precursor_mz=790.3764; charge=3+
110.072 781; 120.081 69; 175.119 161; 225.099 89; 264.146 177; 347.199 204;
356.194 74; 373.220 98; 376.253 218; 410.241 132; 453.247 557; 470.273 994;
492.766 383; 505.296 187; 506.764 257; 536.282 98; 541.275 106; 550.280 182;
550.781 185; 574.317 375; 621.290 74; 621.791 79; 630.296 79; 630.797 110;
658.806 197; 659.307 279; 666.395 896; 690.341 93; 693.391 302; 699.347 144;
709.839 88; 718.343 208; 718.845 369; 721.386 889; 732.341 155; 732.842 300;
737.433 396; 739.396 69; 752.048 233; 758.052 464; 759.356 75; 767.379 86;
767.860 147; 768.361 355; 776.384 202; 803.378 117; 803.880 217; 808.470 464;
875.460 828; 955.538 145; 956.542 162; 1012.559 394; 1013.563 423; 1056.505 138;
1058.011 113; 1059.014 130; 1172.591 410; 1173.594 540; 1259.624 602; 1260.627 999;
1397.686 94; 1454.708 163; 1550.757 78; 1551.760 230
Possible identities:
- (+304.21)-AES(+79.97)FPGHSC(+57.02)GFAAPVPPTR, 99%
Modifications: a TMTpro tag on the N-terminus, phosphorylation on S3 and carbamidomethylation on C9
Elemental formula: C96[13C]7H155N26[15N]2O32PS
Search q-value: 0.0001
Protein: Rho GTPase-activating protein 32 (Arhgap32, Q811P8)
Organism: Mus musculus
Measured neutral mass: 2368.107 Da
Order not fixed by the main ion series: S3-F4, P5-H7, P14-V15, P17-T18
Identified fragments: {"H immonium": 110.072, "F immonium": 120.081, "y1+": 175.119, "internal-HS": 225.099, "y3-NH3+": 356.194, "y3+": 373.220, "b1+": 376.253, "y4-NH3+": 453.247, "y4+": 470.273, "b2+": 505.296, "b7-H3PO4++": 506.764, "b8-H3PO4++": 550.280, "b8-H3PO4++ iso1": 550.781, "b3-H3PO4+": 574.317, "b9-H3PO4++": 630.296, "b9-H3PO4++ iso1": 630.797, "b10-H3PO4++": 658.806, "b10-H3PO4++ iso1": 659.307, "y6+": 666.395, "y14-NH3++": 718.845, "b4-H3PO4+": 721.386, "b11-H3PO4++": 732.341, "y7+": 737.433, "b12-H3PO4++": 767.860, "b13-H3PO4++": 803.378, "b13-H3PO4++ iso1": 803.880, "y8+": 808.470, "b6-H3PO4+": 875.460, "y9+": 955.538, "y9+ iso1": 956.542, "y10+": 1012.559, "y10+ iso1": 1013.563, "y11+": 1172.591, "y11+ iso1": 1173.594, "y12+": 1259.624, "y15+": 1550.757}

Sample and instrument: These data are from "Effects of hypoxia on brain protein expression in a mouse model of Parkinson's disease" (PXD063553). The sample is from Mus musculus. Conditions of this sample: strain: C57BL/6J; material: substantia nigra; extract: phosphopeptide enrichment (Fe-NTA); method: TMTpro multiplex, Orbitrap LC-MS/MS; mixed conditions: alpha-synuclein monomer or preformed fibril injection, normoxia (21% oxygen) or hypoxia (11% oxygen). Protease for the digest: trypsin. Fragmentation = HCD.